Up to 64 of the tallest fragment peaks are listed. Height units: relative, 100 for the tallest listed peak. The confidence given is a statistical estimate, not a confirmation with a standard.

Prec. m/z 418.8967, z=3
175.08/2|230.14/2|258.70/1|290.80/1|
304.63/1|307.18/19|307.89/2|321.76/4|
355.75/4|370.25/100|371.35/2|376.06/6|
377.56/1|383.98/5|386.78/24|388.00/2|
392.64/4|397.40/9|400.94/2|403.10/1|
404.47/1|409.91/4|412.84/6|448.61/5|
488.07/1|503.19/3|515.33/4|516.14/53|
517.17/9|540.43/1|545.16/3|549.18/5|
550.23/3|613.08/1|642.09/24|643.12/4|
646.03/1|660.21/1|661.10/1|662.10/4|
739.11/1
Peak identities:
  545.16 y5+
  642.09 y6+
  321.76 y6++
  370.25 y7++
  516.14 b4+
  307.18 b5++
  355.75 b6++
  383.98 b7++
  397.40 y8-NH3++
  517.17 b4+ isotope
  643.12 y6+ isotope
Sequence: (tmt)-ASGAPPGGQQR
Match confidence: very high, 99%
Other possibilities: none in contention
Chemical formula: C49[13C]4H88N17[15N]O17
Calculated mass: 1253.6679 Da
Precursor error: +0.3 ppm
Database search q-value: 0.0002
Organism: Mus musculus
Observed mass: 1253.668 Da
Residues whose order the peaks leave open: A1-A4, G8-R11

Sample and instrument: The specimen is from Mus musculus. Protease: trypsin. Fragmentation: CID. Fragment masses are of low resolution, good to about 0.5 m/z.